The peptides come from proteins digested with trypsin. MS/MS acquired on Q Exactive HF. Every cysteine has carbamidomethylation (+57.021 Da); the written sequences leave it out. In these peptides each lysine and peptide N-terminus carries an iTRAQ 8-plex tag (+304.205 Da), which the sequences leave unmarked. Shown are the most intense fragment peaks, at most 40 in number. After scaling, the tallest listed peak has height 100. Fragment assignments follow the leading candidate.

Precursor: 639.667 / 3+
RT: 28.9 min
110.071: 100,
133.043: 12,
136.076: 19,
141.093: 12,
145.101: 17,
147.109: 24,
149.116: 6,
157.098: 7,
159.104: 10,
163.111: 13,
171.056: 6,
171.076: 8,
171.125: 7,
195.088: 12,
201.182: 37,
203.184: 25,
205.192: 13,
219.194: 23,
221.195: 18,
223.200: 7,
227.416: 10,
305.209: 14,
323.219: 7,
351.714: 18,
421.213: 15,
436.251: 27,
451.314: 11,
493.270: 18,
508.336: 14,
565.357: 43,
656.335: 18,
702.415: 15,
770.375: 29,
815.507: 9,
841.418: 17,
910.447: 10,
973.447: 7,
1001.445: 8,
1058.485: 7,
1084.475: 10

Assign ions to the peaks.
451.314,y1 +K
508.336,y2 +G
565.357,y3 +G
702.415,y4 +H
351.714,y4²⁺
815.507,y5 +L
436.251,b1 +M
493.270,b2 +G
656.335,b3 +Y
770.375,b4 +N
841.418,b5 +A
1001.445,b6 +C
1084.475,b7-H2O
973.447,a6
195.088,int. HG
110.071,imm(H)
133.043,imm(C(cam))
136.076,imm(Y)
305.209,cleaved tag

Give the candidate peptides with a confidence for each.
- MGYNACTLHGGK: confident, 99%

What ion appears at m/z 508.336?
Peak m/z 508.336 -> y2: the last 2 residues (GK), charge 1+.

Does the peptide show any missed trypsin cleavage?
None.

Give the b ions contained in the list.
b1, b2, b3, b4, b5 and b6.